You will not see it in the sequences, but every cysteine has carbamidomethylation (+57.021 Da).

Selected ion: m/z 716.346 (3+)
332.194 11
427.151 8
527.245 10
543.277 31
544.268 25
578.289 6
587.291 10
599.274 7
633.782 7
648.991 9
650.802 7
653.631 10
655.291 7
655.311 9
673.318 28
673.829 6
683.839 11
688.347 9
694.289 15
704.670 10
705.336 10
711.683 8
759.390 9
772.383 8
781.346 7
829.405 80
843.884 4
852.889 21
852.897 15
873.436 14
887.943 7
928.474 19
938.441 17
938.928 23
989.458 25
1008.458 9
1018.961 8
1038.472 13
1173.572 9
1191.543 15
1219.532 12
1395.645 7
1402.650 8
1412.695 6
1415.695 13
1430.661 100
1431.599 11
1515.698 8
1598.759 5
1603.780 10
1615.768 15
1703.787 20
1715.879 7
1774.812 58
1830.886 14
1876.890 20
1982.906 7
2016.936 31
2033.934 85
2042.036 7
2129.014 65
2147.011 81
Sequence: IGTTASTATETYVGVEPDANK + a sodium ion in place of a proton (+21.982 Da) (site open)
Certainty: 90%
Could also be: none
Measured neutral mass: 2146.016 Da
Fragment ions: [(332.194, "y3 +ANK"), (544.268, "y5 +PD"), (673.318, "y6 +E"), (772.383, "y7 +V"), (829.405, "y8 +G"), (928.474, "y9 +V"), (1515.698, "y14"), (1703.787, "y16 +ST"), (1774.812, "y17 +A"), (938.441, "y18^2+ +T"), (2033.934, "y20 +GT"), (1219.532, "b12"), (527.245, "y5-NH3"), (655.311, "y6-H2O"), (843.884, "y16-NH3^2+"), (1008.458, "y20-H2O^2+"), (1038.472, "b11-H2O"), (1982.906, "b20-H2O"), (2147.011, "prec")]

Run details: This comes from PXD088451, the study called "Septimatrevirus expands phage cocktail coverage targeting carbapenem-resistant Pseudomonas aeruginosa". Proteolytic enzyme: trypsin. The mass spectrometer used for acquisition was timsTOF HT.